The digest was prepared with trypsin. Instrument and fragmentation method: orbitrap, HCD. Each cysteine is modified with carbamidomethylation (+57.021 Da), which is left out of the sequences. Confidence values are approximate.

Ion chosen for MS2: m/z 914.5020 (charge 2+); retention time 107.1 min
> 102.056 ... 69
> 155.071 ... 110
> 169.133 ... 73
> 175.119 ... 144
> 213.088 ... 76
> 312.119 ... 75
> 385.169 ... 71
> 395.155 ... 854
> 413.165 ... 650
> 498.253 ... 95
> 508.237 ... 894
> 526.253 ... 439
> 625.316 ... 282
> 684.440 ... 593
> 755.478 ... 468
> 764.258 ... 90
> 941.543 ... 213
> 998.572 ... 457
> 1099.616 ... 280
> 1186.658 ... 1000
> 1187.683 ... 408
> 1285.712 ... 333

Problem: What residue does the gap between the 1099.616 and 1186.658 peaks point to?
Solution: Peak-to-peak difference 87.042; matches serine (S), residue mass 87.032.

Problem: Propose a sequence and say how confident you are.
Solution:
1. QAETLVSTGWAPSLVIR (high, 99%)

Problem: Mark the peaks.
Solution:
m/z 102.056: immonium E
m/z 175.119: y(1)
m/z 312.119: b(3)-NH3
m/z 413.165: b(4)-NH3
m/z 526.253: b(5)-NH3
m/z 625.316: b(6)-NH3
m/z 684.440: y(6)
m/z 755.478: y(7)
m/z 941.543: y(8)
m/z 998.572: y(9)
m/z 1099.616: y(10)
m/z 1186.658: y(11)
m/z 1285.712: y(12)

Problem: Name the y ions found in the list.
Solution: y1, y6, y7, y8, y9, y10, y11 and y12.

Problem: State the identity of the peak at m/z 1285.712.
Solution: mz=1285.712; ion=y(12); description=the last 12 residues (VSTGWAPSLVIR), charge 1+

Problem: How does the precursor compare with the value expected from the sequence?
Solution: m/z calculated: 914.5018. Resulting error: +0.2 ppm.